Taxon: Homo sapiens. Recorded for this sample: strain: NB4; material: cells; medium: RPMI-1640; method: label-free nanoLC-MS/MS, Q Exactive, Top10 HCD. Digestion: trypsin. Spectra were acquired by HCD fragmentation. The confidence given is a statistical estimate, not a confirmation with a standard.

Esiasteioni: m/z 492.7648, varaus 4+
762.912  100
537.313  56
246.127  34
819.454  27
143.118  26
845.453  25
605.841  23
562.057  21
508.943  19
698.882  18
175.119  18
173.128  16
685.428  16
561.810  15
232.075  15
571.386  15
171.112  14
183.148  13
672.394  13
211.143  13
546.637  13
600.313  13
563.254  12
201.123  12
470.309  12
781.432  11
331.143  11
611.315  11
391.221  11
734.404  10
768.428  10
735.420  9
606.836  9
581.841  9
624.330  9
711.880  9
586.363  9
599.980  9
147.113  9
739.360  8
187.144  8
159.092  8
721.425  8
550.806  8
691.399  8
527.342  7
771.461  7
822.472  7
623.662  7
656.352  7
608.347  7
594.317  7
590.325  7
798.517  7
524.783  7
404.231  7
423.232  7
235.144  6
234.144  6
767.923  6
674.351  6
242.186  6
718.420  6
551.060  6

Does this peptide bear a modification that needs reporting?
Yes, record carbamidomethylation on C3.

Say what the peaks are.
y14^2 762.91; y10^2 537.31; y15^2 819.45; a2 143.12; y11^2 605.84; y14^3 508.94; y12^2 698.88; y1 175.12; internal AC(+57.02) 232.08; b2 171.11; y15^3 546.64; y16^3 M+1 600.31; b3 331.14; y13^2 734.40; y16^3 599.98; imm W 159.09; y17^3 623.66; y11^3 404.23

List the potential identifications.
VAC(+57.02)IGAWHPARVAFSVAR
Confidence in the match: high

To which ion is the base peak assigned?
That's y14^2 at m/z 762.912, in other words the last 14 residues (GAWHPARVAFSVAR), charge 2+.

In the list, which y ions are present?
y1, y10, y11, y12, y13, y14, y15, y16 and y17.